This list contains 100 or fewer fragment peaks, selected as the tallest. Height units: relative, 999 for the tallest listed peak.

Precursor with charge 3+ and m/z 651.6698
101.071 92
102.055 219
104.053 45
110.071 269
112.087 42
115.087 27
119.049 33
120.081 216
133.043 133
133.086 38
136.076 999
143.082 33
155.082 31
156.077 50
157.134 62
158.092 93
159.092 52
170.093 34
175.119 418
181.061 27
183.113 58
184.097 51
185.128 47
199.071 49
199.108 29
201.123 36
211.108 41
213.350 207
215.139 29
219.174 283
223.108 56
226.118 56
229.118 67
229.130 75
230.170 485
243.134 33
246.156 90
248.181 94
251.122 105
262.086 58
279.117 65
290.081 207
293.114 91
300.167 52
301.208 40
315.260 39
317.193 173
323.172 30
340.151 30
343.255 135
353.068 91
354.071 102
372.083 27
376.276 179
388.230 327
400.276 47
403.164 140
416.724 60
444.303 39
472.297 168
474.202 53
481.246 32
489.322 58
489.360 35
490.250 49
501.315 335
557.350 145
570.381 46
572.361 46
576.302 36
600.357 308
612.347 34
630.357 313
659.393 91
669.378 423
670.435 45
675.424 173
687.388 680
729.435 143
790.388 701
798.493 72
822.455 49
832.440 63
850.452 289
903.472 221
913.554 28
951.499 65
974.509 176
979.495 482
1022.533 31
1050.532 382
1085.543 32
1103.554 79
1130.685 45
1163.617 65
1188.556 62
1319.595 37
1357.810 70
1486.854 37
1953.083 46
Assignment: [+229.1629]-LEQSYEALC[+57.0215]ELAAAR - 0.99
Elemental formula: C81[13C]4H138N21[15N]O28S; Calculated mass: 1951.9876 Da; Mass error: -0.0 ppm; Intensity explained: 71%; Protein: Spectrin beta chain, non-erythrocytic 2 (SPTBN2, O15020); Protein positions: 619-633; Species: Homo sapiens; Residues the ladder does not order: none
Peak annotations: imm Y (136.076), y7 (790.388), b4 (687.388), whole tag (230.170), b6 (979.495), b4-18 (669.378), y1 (175.119), b7 (1050.532), y5 (501.315), y4 (388.230), y6 (630.357), b3 (600.357), b5 (850.452), y8 (903.472), imm E (102.055), internal-C[+57.0215]E (290.081), y9 (974.509), y3 (317.193), b2 (472.297), internal-LC[+57.0215]E (403.164), b1 (343.255), imm C(cam) (133.043), y1-17 (158.092), imm Q (101.071), internal-YE (293.114), a4 (659.393), y2 (246.156), y10 (1103.554), y2-17 (229.130), a6 (951.499), b8 (1163.617), b5-18 (832.440), internal-AL-28 (157.134), internal-C[+57.0215]E-28 (262.086), internal-EALC[+57.0215] (474.202), y3-17 (300.167), a5 (822.455), internal-AL (185.128), a3 (572.361), imm R-17 (112.087), a1 (315.260), a2 (444.303), y6-18 (612.347), internal-AA (143.082), internal-EL (243.134), y10-18 (1085.543), a7 (1022.533), internal-EL-28 (215.139), internal-AA-28 (115.087)

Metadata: Source organism: Homo sapiens. Sample details: material: esophageal biopsy; multiplexed: Barrett's esophagus, paired adjacent normal and non-Barrett's control biopsies. Enzymatic digestion was performed using trypsin. Note that the instrument was Q Exactive HF-X. The software merged each recognised isotope cluster into one peak at charge 1.